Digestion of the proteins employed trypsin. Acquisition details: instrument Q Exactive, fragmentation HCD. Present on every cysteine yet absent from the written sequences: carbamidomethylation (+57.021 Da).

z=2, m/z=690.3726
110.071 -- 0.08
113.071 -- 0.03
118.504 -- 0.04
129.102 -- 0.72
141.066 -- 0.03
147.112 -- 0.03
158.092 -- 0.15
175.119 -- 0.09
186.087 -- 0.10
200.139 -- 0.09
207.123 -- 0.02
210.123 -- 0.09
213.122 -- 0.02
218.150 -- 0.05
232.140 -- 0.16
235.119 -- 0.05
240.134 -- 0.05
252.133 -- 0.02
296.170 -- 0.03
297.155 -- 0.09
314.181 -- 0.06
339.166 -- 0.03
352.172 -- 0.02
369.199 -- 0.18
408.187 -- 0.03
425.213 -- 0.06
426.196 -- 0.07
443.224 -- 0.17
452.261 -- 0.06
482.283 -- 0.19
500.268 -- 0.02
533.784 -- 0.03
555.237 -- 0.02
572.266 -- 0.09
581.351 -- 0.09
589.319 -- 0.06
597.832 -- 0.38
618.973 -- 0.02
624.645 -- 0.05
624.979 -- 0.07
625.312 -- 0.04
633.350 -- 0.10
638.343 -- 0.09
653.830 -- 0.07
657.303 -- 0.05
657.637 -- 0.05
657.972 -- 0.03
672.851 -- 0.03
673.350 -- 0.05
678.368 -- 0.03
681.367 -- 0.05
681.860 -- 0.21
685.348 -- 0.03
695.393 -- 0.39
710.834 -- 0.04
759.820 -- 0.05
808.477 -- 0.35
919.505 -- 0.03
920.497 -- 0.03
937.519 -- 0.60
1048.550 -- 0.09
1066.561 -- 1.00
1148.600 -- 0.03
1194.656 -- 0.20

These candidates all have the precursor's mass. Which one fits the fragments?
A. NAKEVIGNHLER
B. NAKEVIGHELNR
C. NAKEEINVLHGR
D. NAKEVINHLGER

Choice C (NAKEEINVLHGR). Matched b and y ions stand at 10 for A, 10 for B, 19 for C and 10 for D.

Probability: 99%
Explained peaks: y9 (1066.56); y8 (937.52); y6 (695.39); y10²⁺ (597.83); y7 (808.48); prec-NH3²⁺ (681.86); y10 (1194.66); y4 (482.28); y3 (369.20); b4 (443.22); y2 (232.14); a2 (158.09); b2 (186.09); y11²⁺ (633.35); y5 (581.35); b5 (572.27); b3-NH3 (297.16); y9-H2O (1048.55); y1 (175.12); internal AK (200.14); H immonium (110.07); b4-NH3 (426.20); b3 (314.18); y10-NH3²⁺ (589.32); b4-H2O (425.21); prec-H2O²⁺ (681.37); b10 (1148.60); y8-NH3 (920.50); b6 (685.35); y8-H2O (919.51); y6-NH3 (678.37); b3-H2O (296.17); y9²⁺ (533.78); y3-NH3 (352.17); internal KEEI (500.27); b5-NH3 (555.24)